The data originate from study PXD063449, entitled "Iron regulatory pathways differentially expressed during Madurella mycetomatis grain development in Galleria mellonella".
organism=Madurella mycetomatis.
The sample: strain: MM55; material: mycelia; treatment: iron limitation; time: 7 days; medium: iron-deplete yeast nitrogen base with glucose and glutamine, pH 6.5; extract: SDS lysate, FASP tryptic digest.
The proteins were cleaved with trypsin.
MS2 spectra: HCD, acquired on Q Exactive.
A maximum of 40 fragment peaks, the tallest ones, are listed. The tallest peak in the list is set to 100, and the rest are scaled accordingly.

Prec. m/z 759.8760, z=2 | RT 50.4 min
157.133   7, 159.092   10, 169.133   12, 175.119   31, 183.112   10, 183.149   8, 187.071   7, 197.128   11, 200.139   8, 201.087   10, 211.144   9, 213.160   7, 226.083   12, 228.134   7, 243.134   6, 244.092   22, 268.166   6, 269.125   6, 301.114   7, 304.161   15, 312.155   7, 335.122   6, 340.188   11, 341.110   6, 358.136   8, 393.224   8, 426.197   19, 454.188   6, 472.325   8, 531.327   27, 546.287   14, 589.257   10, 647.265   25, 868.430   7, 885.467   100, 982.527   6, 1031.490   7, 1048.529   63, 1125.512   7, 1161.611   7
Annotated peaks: {"175.119": "y(1) +R", "304.161": "y(2) +E", "546.287": "y(4) +IE", "885.467": "y(7) +PLE", "1048.529": "y(8) +Y", "1161.611": "y(9) +I", "244.092": "b(3) +GGE", "358.136": "b(4) +N", "226.083": "b(3)-H2O", "341.110": "b(4)-NH3", "454.188": "b(5)-NH3", "183.149": "PL-CO internal", "187.071": "GE internal", "200.139": "NI-CO internal", "211.144": "PL internal", "228.134": "NI internal", "243.134": "LE internal", "301.114": "GEN internal", "340.188": "PLE internal"}
Peptide call: GGENIYPLEIEER
Confidence in the match: almost certain
Modified residues: none
Elemental formula: C66H103N17O24
Monoisotopic mass: 1517.7362 Da
Explained intensity: 61%
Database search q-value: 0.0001